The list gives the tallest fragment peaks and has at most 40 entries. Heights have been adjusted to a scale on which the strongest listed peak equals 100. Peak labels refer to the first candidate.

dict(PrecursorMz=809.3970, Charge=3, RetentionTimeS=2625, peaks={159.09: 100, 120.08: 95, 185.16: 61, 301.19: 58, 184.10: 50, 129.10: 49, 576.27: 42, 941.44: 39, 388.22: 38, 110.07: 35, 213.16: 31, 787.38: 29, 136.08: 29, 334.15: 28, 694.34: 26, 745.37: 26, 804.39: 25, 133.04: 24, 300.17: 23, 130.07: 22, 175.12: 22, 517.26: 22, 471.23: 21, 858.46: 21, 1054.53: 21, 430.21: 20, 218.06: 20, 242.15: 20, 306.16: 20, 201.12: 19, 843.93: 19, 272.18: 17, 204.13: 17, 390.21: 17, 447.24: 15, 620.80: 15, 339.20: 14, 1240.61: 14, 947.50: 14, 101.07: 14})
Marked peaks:
204.13,y2+
301.19,y3+
388.22,y4+
517.26,y5+
745.37,y6+
858.46,y7+
242.15,b3+
129.10,y1-H2O+
101.07,a2+
447.24,int IFW
120.08,immonium F
136.08,immonium Y
159.09,immonium W
Candidates: {"GALEYGITSDDIFWLK[+100.0160]ESPGK": "probable, 90%"}
Modified residues: succinylation on K16 | Chemical formula: C111H164N24O37 | Theoretical neutral mass: 2425.1689 Da | Precursor error: +0.1 ppm | Matched intensity: 42% | Backbone bonds with an ion: 7 of 20 | Organism: Mus musculus

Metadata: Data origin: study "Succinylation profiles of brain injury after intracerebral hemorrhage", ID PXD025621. Derived from Mus musculus. Experimental condition: strain: C57BL/6; material: brain tissue; treatment: sham (saline injection); time: 3 days after surgery; extract: succinyllysine-enriched peptides. Protease for the digest: trypsin. Fragment spectra were generated by HCD and measured on Q Exactive HF.